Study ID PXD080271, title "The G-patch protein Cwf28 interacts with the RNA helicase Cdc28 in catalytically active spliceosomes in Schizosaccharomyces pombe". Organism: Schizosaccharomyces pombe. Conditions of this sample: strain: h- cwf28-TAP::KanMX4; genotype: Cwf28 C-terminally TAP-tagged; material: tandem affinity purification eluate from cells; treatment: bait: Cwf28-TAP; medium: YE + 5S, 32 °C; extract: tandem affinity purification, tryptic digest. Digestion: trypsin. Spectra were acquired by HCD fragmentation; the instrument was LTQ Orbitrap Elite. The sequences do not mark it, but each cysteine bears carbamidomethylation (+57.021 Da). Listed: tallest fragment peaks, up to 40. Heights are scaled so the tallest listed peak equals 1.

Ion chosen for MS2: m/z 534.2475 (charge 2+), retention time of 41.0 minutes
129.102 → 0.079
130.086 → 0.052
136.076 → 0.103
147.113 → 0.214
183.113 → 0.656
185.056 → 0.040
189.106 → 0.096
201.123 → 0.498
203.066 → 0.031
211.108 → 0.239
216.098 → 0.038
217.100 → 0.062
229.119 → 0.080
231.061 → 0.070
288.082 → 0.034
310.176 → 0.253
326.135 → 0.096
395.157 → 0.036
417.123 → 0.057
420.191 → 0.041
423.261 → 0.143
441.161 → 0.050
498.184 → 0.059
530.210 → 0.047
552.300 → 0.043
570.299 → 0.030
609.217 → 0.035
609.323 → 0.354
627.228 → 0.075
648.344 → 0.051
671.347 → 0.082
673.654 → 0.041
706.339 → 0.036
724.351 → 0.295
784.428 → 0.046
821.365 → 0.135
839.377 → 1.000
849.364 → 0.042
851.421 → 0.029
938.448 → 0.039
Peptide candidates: {"EVDDGELYK": "confident, 99%"}
PTMs: none | Chemical formula: C46H70N10O19 | Theoretical neutral mass: 1066.4819 Da | Precursor error: -1.3 ppm | Matched intensity: 75% | Protein match: Pre-mRNA-splicing factor cwf22 (cwf22, Q9P6R9) | Organism: Schizosaccharomyces pombe
Ion assignments: 129.102 y1-H2O, 130.086 y1-NH3, 136.076 Y immonium, 147.113 y1, 201.123 a2, 203.066 int. DD-CO, 211.108 b2-H2O, 229.119 b2, 231.061 int. DD, 288.082 int. DDG, 310.176 y2, 326.135 b3-H2O, 417.123 int. DDGE, 420.191 y7²⁺, 423.261 y3, 441.161 b4-H2O, 498.184 b5-H2O, 552.300 y4, 609.323 y5, 627.228 b6-H2O, 706.339 y6-H2O, 724.351 y6, 821.365 y7-H2O, 839.377 y7, 938.448 y8